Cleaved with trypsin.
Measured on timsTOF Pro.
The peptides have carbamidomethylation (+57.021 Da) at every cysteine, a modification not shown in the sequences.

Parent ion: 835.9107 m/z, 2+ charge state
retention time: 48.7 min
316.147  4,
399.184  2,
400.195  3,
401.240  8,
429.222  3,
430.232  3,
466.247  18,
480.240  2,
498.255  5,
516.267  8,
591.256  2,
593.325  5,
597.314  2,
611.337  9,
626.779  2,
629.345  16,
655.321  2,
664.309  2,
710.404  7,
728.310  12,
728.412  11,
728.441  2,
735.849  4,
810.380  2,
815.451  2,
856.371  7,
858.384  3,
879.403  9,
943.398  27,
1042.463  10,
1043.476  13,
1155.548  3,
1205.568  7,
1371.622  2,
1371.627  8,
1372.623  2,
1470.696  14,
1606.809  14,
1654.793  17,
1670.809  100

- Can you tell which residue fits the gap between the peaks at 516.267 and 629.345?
  Observed difference: 113.078. Matching residue: leucine or isoleucine (L/I). Residue mass: 113.084.

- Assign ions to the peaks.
  316.147	VTD internal
401.240	b4
466.247	y4
498.255	b5-H2O
516.267	b5
611.337	b6-H2O
626.779	y11-H2O^2
629.345	b6
664.309	y6-CH4SO
710.404	b7-H2O
728.310	y6
728.412	b7
735.849	y13^2
815.451	b8
856.371	y7
879.403	y8-CH4SO
943.398	y8
1042.463	y9
1155.548	y10
1205.568	b11
1371.627	y12
1372.623	y12 iso1
1470.696	y13
1670.809	precursor

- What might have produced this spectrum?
  SIVTDLVSQM[Oxidation]DPHGR 99%